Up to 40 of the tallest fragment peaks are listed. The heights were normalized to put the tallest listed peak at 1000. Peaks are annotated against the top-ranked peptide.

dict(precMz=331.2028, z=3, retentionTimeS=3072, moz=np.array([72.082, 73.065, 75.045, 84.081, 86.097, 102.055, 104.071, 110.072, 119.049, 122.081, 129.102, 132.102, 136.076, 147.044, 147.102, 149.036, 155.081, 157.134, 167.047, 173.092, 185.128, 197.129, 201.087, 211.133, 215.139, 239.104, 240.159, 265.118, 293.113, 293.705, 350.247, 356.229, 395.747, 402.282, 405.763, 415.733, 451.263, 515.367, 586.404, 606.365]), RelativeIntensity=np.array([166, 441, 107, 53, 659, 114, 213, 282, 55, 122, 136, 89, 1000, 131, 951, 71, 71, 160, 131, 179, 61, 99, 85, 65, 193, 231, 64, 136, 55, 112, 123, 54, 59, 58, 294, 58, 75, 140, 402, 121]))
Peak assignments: y3 at 402.282 | y4 at 515.367 | y5 at 586.404 | y5²⁺ at 293.705 | y6²⁺ at 350.247 | b2 at 293.113 | y7-H2O²⁺ at 405.763 | a2 at 265.118 | int. IA-CO at 157.134 | int. IA at 185.128 | V immonium at 72.082 | K-NH3 immonium at 84.081 | L/I immonium at 86.097 | E immonium at 102.055 | Y immonium at 136.076
Candidate peptides:
- YEIAIRKV | near certain, 99%
Modifications: none; Precursor mass error: +0.4 ppm; Matched intensity: 46%; Cleavages seen: 4 of 7; Protein: Interleukin-10 receptor subunit alpha (IL10RA, Q13651); Residues: 167-174

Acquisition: Source organism: Homo sapiens. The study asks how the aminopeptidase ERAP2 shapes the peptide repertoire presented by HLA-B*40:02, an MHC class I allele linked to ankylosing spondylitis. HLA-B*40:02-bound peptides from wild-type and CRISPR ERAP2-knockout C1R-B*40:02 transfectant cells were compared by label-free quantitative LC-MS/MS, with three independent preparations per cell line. Sample conditions: strain: HMy2.C1R transfected with HLA-B*40:02; material: B lymphoblastoid cells; extract: HLA class I-bound peptides (W6/32 immunoaffinity, acid elution). Protease treatment was omitted before the peptides were measured. Spectra were recorded on Q Exactive using HCD fragmentation.